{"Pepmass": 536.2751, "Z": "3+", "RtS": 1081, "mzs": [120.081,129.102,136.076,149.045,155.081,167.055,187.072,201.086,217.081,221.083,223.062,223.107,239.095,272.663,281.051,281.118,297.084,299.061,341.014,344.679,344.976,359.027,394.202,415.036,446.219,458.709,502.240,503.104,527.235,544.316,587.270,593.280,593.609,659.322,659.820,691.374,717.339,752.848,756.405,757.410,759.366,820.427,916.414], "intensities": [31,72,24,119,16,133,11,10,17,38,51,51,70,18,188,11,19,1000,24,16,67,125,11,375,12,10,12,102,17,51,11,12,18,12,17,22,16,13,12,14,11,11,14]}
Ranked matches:
1. SSHHPGIAEFPSRGK (about even)
Neutral mass: 1605.803 Da
Explained peaks: 129.102 is y1-H2O, 544.316 is y5, 120.081 is F immonium, 691.374 is y6, 272.663 is y5 2+, 916.414 is b9, 394.202 is b8 2+, 820.427 is y7, 458.709 is b9 2+

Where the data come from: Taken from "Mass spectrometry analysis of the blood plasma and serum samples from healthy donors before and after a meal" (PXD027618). The analysed material came from Homo sapiens. The sample: material: blood serum; clinical group: healthy; extract: endogenous peptides (below 10 kDa ultrafiltrate, C18 desalted). The peptides under study were measured in the absence of a protease digestion step. Instrument used: Q Exactive HF.